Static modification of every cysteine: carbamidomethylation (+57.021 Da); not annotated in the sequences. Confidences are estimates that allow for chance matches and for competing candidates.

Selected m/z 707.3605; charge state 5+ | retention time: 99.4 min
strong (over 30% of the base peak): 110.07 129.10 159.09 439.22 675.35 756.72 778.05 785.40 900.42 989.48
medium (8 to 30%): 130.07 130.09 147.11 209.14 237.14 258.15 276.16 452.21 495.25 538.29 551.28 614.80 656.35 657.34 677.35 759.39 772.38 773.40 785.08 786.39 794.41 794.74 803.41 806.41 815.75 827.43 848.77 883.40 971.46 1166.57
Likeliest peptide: QRLGGGSEDAKEIM[Oxidation]QHRFFAGIVWQHVYEK
Est. probability: 90%
Modified residues: oxidation on M14 | Molecular formula: C158H238N46O45S | Calculated mass: 3531.7470 Da | Precursor mass error: +5.4 ppm | Explained intensity: 78% | Bonds covered: 13 of 29 | Species: Homo sapiens | Measured neutral mass: 3531.766 Da
Interpreted peaks: 110.07 immonium H, 129.10 y1-H2O, 130.09 y1-NH3, 147.11 y1, 159.09 immonium W, 209.14 internal HV-CO, 237.14 internal HV, 258.15 y2-H2O, 276.16 y2, 439.22 y3, 452.21 internal WQH, 495.25 y7²⁺, 538.29 y4, 551.28 internal VWQH, 614.80 b12²⁺, 656.35 b7, 657.34 y5-H2O, 675.35 y5, 778.05 b21³⁺, 786.39 y6-NH3, 803.41 y6, 815.75 b22³⁺, 848.77 b23³⁺, 883.40 b9-NH3, 900.42 b9, 971.46 b10, 989.48 y7, 1166.57 b21²⁺

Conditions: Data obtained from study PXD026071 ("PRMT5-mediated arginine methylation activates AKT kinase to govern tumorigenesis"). Source organism: Homo sapiens. HA-AKT1 immunoprecipitated from transfected HEK293T cells, SDS-PAGE band excised, trypsin digested; EASY nLC 1200, C18 50 cm column, 180 min gradient; Orbitrap Fusion Lumos DDA with HCD; MaxQuant search. Sample details: strain: HEK293T; material: cells; genotype: HA-AKT1 overexpression; time: 48 h post transfection; extract: HA immunoprecipitation, AKT1 gel band. Digestion protease: trypsin. Mass spectrometer: Orbitrap Fusion Lumos. Fragmentation method: HCD.